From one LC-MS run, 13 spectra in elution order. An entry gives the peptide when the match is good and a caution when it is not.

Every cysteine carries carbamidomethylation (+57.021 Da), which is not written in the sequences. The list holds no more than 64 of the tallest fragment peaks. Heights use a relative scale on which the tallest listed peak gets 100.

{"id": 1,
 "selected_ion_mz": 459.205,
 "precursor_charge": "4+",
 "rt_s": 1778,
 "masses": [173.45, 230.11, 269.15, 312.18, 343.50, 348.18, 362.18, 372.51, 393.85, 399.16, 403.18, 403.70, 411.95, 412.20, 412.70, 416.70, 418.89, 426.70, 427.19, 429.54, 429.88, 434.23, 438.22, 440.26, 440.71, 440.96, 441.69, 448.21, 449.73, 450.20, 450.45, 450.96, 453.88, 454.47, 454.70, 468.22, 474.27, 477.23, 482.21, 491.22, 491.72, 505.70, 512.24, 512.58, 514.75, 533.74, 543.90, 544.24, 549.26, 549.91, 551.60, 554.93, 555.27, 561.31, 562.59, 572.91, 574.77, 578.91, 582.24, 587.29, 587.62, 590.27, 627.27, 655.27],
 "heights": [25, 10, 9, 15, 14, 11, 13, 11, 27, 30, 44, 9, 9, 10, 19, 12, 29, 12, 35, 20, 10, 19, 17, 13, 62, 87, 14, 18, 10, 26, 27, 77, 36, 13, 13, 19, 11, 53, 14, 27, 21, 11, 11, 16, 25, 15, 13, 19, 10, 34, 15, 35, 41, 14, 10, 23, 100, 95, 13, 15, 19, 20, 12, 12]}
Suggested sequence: VSEHS(fo)SPEEEASPHQR [0.10]; VSEHSS(fo)PEEEASPHQR [0.10]; VS(fo)EHSSPEEEASPHQR [0.10]
The doubt is over which residue is modified.
Fragment assignments under the best match:
269.15 → y4^2
348.18 → y6^2
393.85 → y10^3
403.70 → y7-18^2
412.70 → y7^2
454.70 → prec-18^4
468.22 → y8-18^2
477.23 → y8^2
505.70 → b9^2
549.91 → y14^3
578.91 → y15^3
590.27 → y10^2
627.27 → a6
655.27 → b6

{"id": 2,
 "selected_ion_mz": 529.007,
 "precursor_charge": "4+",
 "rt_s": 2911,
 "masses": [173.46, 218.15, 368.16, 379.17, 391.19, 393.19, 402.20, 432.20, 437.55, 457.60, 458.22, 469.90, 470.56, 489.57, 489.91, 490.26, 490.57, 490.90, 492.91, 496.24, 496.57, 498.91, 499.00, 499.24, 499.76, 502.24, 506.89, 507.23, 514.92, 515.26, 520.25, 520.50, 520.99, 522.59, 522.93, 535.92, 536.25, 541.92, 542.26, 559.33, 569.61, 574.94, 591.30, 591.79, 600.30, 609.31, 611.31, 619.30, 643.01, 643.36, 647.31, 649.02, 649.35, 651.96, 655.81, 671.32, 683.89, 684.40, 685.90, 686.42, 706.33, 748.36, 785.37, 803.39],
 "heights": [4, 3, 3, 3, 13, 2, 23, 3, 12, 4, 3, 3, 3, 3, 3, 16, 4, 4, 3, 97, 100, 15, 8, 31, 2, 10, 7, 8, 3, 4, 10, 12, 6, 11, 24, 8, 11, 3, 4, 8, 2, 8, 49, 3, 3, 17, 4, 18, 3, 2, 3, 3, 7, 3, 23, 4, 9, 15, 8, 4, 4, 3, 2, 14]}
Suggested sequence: (carb)-TEVVETTQVYTEEETRR [0.30]
Fragment assignments:
437.55 → y10^3
542.26 → y8^2
591.79 → y9^2
647.31 → y10-17^2
655.81 → y10^2
706.33 → y11^2
748.36 → y12-17^2
785.37 → b7-18

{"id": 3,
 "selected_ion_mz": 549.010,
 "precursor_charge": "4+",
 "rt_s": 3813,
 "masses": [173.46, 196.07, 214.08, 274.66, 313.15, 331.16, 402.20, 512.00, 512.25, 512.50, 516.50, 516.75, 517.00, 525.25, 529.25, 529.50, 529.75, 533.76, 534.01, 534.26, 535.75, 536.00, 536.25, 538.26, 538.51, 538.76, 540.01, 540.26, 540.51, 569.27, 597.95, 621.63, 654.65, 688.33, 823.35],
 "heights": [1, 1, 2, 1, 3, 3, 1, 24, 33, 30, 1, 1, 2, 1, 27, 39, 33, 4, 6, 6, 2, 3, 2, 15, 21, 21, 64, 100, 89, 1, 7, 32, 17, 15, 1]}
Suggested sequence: (carb)-STVASCMHRQETVDCLKK [0.35]
Fragment assignments:
214.08 → b2-18
274.66 → y4^2
313.15 → b3-18
331.16 → b3
402.20 → b4
516.50 → y17^4
516.75 → y17^4 isotope
517.00 → y17^4 2nd isotope
597.95 → y14^3
621.63 → y15^3
654.65 → y16^3
688.33 → y17^3
823.35 → b14^2

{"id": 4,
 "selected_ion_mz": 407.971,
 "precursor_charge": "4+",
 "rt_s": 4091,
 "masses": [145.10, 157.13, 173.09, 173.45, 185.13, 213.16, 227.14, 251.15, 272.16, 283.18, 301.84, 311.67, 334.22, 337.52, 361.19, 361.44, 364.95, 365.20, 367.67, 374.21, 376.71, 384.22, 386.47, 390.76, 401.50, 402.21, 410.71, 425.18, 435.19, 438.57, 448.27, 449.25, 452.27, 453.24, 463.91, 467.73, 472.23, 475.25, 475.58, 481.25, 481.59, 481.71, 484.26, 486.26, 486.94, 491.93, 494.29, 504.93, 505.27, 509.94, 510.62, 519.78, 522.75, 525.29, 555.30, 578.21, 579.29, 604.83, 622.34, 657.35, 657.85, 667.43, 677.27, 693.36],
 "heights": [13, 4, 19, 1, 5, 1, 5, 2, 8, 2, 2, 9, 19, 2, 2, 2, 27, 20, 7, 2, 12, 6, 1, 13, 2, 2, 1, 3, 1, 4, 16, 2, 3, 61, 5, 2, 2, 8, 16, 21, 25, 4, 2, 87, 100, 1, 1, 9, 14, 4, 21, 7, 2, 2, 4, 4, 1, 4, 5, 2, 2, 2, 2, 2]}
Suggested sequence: no peptide assigned

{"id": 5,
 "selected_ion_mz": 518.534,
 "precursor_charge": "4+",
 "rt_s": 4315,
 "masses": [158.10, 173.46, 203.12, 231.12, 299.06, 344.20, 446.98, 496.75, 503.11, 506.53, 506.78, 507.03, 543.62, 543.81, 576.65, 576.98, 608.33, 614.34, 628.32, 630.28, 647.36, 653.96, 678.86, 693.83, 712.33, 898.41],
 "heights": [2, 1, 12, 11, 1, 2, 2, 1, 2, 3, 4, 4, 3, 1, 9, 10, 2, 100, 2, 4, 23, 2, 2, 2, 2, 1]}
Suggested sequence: MVLVRQEETQRPVQMVK [0.90]
Fragment assignments:
203.12 → a2
231.12 → b2
344.20 → b3
543.62 → y13^3
543.81 → y9^2
576.65 → y14^3
576.98 → y14^3 isotope
608.33 → y10^2
614.34 → y15^3
647.36 → y16^3

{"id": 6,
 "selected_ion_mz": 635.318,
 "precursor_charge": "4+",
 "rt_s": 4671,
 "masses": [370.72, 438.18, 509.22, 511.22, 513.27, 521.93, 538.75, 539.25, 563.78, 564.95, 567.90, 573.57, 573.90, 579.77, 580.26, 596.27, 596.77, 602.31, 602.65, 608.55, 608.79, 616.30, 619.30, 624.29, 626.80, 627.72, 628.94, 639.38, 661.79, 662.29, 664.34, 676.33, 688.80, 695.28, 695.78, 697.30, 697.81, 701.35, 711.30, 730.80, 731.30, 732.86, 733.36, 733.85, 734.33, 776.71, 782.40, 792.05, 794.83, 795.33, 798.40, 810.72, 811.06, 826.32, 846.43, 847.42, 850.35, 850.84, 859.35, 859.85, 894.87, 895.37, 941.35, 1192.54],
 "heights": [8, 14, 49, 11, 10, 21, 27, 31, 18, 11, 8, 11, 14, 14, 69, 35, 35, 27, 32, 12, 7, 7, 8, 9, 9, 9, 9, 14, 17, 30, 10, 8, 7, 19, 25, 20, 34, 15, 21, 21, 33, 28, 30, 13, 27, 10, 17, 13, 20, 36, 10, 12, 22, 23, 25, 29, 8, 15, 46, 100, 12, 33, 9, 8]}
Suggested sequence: NVRNPSASHSDSVLVQIDATEGNK [0.85]
Fragment assignments:
521.93 → b15^3
602.31 → b17^3
602.65 → b17^3 isotope
619.30 → y6
664.34 → b19^3
676.33 → b13^2
732.86 → b14^2
733.36 → b14^2 isotope
734.33 → y7
782.40 → b15^2
846.43 → b16^2
847.42 → y8

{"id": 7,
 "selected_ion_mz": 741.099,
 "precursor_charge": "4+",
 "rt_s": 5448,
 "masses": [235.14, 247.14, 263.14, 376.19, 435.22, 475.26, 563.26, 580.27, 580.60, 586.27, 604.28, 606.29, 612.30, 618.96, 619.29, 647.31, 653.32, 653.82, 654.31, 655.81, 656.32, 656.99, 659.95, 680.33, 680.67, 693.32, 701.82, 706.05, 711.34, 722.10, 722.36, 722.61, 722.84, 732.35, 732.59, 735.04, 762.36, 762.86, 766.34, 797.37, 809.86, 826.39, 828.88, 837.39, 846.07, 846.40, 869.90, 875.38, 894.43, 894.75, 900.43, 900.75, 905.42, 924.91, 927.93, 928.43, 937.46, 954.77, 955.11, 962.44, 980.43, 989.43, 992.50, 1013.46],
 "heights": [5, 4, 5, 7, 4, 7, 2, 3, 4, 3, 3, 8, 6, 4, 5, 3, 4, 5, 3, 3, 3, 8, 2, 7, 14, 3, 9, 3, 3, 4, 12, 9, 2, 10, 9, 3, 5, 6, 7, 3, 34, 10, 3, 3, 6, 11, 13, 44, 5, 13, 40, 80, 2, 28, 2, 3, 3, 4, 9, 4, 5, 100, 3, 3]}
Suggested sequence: VYYFNHITNASQW(diox)ERPSGGSTVGGSSK [0.90]
Fragment assignments:
235.14 → a2
263.14 → b2
435.22 → y5
580.27 → y17^3
580.60 → y17^3 isotope
612.30 → b10^2
653.32 → y14^2
653.82 → y14^2 isotope
655.81 → b11^2
722.36 → y8
762.36 → y15^2
762.86 → y15^2 isotope
826.39 → y16^2
828.88 → b13^2
846.07 → y24^3
846.40 → y24^3 isotope
869.90 → y17^2
900.43 → y25^3
900.75 → y25^3 isotope
905.42 → y18^2
937.46 → b7
954.77 → y26^3
955.11 → y26^3 isotope
962.44 → y19^2

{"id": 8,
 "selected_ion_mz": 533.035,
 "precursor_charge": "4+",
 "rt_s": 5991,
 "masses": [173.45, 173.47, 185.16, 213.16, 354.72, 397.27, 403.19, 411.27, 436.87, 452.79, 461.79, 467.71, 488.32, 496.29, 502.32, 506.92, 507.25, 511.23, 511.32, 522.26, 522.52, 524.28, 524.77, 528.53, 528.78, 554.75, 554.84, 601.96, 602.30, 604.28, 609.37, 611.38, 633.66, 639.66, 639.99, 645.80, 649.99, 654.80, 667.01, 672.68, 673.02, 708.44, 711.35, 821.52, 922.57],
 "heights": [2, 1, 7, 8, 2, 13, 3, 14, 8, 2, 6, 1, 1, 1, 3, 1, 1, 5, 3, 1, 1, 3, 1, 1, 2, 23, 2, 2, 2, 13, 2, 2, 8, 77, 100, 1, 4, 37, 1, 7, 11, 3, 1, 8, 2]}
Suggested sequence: not identified

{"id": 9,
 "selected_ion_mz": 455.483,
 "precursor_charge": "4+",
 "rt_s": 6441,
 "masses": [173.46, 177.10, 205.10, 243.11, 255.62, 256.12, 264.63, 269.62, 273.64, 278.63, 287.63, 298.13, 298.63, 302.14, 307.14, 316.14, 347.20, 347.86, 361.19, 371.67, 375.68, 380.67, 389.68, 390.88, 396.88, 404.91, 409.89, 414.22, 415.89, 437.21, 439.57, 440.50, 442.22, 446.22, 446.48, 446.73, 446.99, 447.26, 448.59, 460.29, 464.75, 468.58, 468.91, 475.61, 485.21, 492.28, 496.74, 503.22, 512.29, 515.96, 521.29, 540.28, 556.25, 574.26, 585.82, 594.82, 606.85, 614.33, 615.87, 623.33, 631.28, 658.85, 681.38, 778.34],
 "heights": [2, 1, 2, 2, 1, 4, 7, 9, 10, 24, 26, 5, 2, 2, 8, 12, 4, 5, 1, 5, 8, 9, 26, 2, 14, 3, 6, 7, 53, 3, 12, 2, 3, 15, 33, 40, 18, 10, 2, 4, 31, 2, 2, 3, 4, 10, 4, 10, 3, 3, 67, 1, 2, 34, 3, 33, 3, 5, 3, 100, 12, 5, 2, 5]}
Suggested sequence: DRGSSAGFLTLHN(deam)AFPK [0.80]
Fragment assignments:
177.10 → internal-GF-28
205.10 → internal-GF
243.11 → b5-18^2
278.63 → b6-18^2
287.63 → b6^2
307.14 → b7-18^2
316.14 → b7^2
347.86 → y9^3
380.67 → b8-18^2
389.68 → b8^2
396.88 → y10^3
414.22 → y7^2
415.89 → y11^3
437.21 → b9-18^2
439.57 → y12^3
446.22 → b9^2
464.75 → y8^2
468.58 → y13^3
468.91 → y13^3 isotope
485.21 → b5-18
496.74 → b10^2
503.22 → b5
512.29 → y9-18^2
521.29 → y9^2
556.25 → b6-18
574.26 → b6
585.82 → y10-18^2
594.82 → y10^2
614.33 → y11-18^2
623.33 → y11^2
631.28 → b7
658.85 → y12^2
778.34 → b8

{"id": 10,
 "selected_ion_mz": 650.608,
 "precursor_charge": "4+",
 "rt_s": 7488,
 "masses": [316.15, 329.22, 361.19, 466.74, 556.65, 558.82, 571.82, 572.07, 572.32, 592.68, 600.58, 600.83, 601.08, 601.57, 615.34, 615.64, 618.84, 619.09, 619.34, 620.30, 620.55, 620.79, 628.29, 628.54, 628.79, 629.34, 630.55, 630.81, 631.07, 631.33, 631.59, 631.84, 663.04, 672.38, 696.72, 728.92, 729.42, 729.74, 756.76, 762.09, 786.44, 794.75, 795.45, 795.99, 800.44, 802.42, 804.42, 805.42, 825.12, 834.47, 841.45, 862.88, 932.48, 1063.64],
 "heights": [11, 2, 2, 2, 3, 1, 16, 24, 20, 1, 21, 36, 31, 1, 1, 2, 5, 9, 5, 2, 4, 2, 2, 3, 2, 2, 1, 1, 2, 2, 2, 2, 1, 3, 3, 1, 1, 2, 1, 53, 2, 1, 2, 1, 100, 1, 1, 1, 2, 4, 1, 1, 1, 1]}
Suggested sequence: SIDPVTRYPNININFLRPSQVR [0.90]
Fragment assignments:
316.15 → b3
466.74 → b8^2
556.65 → y14^3
558.82 → y9^2
571.82 → y19^4
572.07 → y19^4 isotope
572.32 → y19^4 2nd isotope
600.58 → y20^4
600.83 → y20^4 isotope
601.08 → y20^4 2nd isotope
663.04 → y16^3
672.38 → y11^2
696.72 → y17^3
728.92 → y12^2
729.42 → y12^2 isotope
729.74 → y18^3
762.09 → y19^3
800.44 → y20^3
834.47 → y14^2
932.48 → b8

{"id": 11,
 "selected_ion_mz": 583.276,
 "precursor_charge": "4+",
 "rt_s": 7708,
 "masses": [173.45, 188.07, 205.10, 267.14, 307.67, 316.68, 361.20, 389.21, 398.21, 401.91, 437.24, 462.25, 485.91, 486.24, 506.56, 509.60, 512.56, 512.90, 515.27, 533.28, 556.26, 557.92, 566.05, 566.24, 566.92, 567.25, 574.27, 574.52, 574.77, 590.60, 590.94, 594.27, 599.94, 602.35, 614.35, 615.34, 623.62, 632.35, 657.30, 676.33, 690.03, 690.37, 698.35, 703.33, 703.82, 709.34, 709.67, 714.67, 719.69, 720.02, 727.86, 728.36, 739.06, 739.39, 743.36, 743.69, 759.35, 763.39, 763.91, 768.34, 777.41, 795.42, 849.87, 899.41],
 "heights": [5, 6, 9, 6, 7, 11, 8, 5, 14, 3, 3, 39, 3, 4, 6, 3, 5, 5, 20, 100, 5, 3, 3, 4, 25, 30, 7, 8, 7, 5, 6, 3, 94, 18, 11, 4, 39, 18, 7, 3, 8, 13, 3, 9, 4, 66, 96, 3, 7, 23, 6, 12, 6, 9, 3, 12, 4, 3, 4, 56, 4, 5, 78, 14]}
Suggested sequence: VADPDHDHTGFLTEYVATRW [0.90]
Fragment assignments:
205.10 → y1
267.14 → y4^2
307.67 → y5-18^2
316.68 → y5^2
361.20 → y2
389.21 → y6-18^2
398.21 → y6^2
462.25 → y3
512.56 → b14^3
512.90 → b14^3 isotope
515.27 → y4-18
533.28 → y4
566.92 → b15^3
567.25 → b15^3 isotope
599.94 → b16^3
614.35 → y5-18
623.62 → b17^3
632.35 → y5
657.30 → b18^3
703.82 → b13^2
709.34 → b19^3
709.67 → b19^3 isotope
768.34 → b14^2
777.41 → y6-18
795.42 → y6
849.87 → b15^2
899.41 → b16^2

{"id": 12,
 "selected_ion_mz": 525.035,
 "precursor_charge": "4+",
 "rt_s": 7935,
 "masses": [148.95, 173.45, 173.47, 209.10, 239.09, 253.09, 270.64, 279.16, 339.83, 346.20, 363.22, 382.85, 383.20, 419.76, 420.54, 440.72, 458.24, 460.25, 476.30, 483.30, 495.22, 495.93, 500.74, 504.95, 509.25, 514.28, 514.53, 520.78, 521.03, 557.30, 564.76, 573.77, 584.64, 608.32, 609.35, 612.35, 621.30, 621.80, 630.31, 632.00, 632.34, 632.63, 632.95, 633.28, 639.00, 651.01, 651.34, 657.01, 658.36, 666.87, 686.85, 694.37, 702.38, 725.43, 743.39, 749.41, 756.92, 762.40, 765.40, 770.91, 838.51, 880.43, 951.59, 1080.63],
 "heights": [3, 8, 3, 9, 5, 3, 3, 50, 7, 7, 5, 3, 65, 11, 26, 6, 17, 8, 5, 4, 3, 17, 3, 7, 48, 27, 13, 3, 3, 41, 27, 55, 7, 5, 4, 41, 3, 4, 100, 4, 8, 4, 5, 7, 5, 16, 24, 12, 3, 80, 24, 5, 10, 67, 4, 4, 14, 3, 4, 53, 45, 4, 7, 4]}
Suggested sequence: no reliable match

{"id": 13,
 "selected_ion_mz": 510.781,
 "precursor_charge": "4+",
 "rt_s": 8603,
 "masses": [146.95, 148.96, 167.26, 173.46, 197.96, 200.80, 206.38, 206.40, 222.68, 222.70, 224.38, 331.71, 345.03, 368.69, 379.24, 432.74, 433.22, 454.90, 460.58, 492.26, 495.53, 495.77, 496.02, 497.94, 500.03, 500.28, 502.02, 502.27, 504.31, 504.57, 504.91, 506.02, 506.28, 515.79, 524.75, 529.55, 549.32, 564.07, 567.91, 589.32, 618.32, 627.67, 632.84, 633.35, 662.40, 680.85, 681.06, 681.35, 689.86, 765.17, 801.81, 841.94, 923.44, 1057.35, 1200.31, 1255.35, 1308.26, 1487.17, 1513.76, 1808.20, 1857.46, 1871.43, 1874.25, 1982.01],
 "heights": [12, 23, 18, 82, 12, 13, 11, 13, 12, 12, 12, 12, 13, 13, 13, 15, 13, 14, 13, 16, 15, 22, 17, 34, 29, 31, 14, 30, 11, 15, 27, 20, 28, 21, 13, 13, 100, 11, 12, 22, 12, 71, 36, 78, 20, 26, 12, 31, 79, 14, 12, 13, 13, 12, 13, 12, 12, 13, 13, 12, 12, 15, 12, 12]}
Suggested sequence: (carb)-VIHGVINSFVHVEQYKK [0.35]
Fragment assignments:
331.71 → b6^2
492.26 → b13^3
497.94 → y12^3
506.28 → prec-18^4
515.79 → y8^2
549.32 → b5
589.32 → y9^2
632.84 → y10^2
633.35 → y16^3
662.40 → b6
680.85 → y11-18^2
681.35 → y11-17^2
689.86 → y11^2

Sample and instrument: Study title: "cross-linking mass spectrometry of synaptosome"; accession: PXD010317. Sample source (organism): Mus musculus. Cross-linking mass spectrometry with the MS-cleavable cross-linker DSSO was used to map protein-protein interactions and complex architecture in synaptosome and microsome fractions from mouse hippocampus and cerebellum. Each preparation was fractionated by strong cation exchange and the later, higher-charged fractions were analysed by LC-MS. Sample details: run type: fraction series; strain: C57BL/6; material: hippocampus; extract: synaptosome fraction; treatment: DSSO cross-linking; fraction: SCX fraction 18. Proteolytic enzyme: trypsin. Instrument: LTQ Orbitrap Elite, CID.